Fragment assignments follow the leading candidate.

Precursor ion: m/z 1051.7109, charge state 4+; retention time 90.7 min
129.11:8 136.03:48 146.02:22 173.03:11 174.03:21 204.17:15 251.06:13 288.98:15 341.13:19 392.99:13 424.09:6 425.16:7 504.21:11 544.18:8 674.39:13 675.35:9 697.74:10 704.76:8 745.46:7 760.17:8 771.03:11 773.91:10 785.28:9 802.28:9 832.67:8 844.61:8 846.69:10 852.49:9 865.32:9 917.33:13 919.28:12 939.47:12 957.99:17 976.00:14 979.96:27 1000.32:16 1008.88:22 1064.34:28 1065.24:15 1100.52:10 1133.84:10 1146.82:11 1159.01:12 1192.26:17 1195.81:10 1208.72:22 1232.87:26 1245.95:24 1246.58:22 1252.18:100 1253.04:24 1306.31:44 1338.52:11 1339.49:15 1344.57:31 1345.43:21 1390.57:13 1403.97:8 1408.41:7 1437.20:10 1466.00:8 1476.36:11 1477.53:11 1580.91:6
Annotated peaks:
y2 +GK 204.17
y3 +H 341.13
y4 +Y 504.21
y6 +GL 674.39
y7 +Q 802.28
y8 +D 917.33
y12 1390.57
y26+++ 1064.34
y31+++ 1232.87
y33+++ +YG 1306.31
y34+++ +D 1344.57
b1 +[Acetyl]-M 174.03
b2 +D 288.98
b16++ 939.47
y1-H2O 129.11
y7-NH3 785.28
a1 146.02
a3 424.09
Imm-Y 136.03
Sequences that fit:
* [Acetyl]-MDYGGGFEDHELREAQREYLDFLDDDQDQGLYHGK (confidence 90%)
Mods: acetylation on the N-terminus | Formula: C182H259N49O65S | Calculated mass: 4202.8188 Da | Error: -1.0 ppm | Backbone bonds with an ion: 12 of 34 | Protein match: Maternal DNA replication licensing factor mcm3 (mmcm3, P49739) | Residues: 1-35 | Species: Xenopus laevis | Neutral mass: 4202.814 Da

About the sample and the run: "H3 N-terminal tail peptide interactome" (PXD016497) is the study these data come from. The sample material stems from Xenopus laevis. Experimental condition: material: egg extract; extract: biotinylated H3.3 N-terminal tail peptide pull-down, streptavidin beads. Digestion protease: trypsin. The measurements used Orbitrap Fusion as the mass spectrometer and HCD for fragmentation. Fragment masses are of low resolution, good to about 0.5 m/z.